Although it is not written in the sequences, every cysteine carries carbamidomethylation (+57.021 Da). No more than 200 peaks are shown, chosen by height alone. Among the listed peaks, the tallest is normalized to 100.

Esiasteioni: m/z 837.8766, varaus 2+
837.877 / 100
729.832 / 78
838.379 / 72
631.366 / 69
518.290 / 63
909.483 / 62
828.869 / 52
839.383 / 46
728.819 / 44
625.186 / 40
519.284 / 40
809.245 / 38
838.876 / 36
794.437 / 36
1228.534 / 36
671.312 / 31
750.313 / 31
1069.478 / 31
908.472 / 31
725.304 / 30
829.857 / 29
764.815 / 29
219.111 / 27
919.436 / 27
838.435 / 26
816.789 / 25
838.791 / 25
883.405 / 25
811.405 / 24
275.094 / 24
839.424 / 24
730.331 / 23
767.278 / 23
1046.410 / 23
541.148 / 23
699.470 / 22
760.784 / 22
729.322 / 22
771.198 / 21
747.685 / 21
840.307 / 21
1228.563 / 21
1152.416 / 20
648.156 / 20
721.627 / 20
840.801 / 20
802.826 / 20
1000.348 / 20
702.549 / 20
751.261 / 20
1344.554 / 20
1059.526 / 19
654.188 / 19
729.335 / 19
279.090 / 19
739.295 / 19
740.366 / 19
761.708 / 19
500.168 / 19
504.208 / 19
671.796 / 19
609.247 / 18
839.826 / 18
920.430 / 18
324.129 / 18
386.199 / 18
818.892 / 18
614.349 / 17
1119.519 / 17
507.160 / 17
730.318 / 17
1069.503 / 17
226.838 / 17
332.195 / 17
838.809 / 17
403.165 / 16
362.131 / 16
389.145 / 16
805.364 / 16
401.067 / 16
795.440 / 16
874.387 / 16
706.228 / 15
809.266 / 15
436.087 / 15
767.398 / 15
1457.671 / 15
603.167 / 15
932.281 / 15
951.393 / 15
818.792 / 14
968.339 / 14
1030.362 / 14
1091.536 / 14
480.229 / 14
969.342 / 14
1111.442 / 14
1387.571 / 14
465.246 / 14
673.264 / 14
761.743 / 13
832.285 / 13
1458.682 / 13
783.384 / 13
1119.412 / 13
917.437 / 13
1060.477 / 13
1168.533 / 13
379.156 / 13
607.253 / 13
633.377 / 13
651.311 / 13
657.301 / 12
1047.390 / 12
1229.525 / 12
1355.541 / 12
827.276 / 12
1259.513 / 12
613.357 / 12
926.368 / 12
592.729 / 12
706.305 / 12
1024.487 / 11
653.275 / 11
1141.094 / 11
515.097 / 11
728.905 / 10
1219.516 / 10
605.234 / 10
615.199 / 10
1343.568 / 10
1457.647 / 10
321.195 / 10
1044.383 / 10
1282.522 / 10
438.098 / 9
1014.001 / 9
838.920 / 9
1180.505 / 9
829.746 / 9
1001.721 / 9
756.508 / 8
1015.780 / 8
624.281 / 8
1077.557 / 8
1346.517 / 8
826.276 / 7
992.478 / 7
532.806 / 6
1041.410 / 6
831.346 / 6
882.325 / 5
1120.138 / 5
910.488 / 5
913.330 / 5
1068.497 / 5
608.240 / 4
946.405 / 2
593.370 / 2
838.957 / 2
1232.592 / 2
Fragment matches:
y4	518.290
y5	631.366
y6	794.437
y7	908.472
y8	1068.497
y9	1228.534
y10	1343.568
y11++	728.819
b2	219.111
b3	332.195
b5	607.253
b6	767.278
b8	1044.383
b11	1387.571
y5-H2O	613.357
y5-NH3	614.349
parent-H2O++	828.869
parent++	837.877
internal LDC	389.145
y11++ M+1	729.322
y6 M+1	795.440
parent++ M+1	838.379
Likeliest peptide: AFLDCCNYITELR (0.99)
Mods: only the fixed ones; Theoretical neutral mass: 1673.7542 Da; Observed mass: 1673.739 Da

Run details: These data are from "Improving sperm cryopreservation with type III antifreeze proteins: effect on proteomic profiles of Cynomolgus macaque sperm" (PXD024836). Recorded for this sample: organism: Macaca fascicularis; material: sperm. Digested with trypsin. The mass spectrometer used for acquisition was timsTOF Pro.